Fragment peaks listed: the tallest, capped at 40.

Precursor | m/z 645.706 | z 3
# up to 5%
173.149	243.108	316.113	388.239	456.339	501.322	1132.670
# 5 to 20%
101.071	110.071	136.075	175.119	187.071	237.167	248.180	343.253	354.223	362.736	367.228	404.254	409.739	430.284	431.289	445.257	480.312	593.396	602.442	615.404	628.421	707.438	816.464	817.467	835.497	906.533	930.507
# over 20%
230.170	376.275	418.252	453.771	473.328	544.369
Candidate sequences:
- (+229.16)-HLLNQAVGEEAAPK(+229.16) - 0.99
Modified residues: a TMT 6/10/11-plex tag on the N-terminus and a TMT 6/10/11-plex tag on K14
Intensity explained: 75%
Bonds covered: 11 of 13
Protein match: Nuclear speckle splicing regulatory protein 1 (Nsrp1, Q5NCR9)
Position in protein: 185-198
Observed mass: 1934.096 Da
Fragment assignments: 101.07 -> imm(Q), 110.07 -> imm(H), 187.07 -> int. GE, 230.17 -> tag ion, 237.17 -> y2^2+, 243.11 -> int. NQ, 316.11 -> int. GEE, 354.22 -> b4^2+, 367.23 -> b1, 376.28 -> y1, 409.74 -> b5-NH3^2+, 418.25 -> b5^2+, 445.26 -> b6-NH3^2+, 453.77 -> b6^2+, 473.33 -> y2, 480.31 -> b2, 544.37 -> y3, 593.40 -> b3, 615.40 -> y4, 707.44 -> b4, 835.50 -> b5, 906.53 -> b6, 930.51 -> y7

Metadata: Sample organism: Mus musculus. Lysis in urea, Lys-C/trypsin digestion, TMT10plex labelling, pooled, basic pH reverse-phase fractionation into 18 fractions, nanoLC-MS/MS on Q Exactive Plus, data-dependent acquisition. Sample conditions: material: primary lung fibroblasts; tmt channels: control, hypoosmotic, hyperosmotic, low temperature, high temperature (duplicates) mixed in one run. Cleaved with trypsin. Method used for fragmentation: HCD.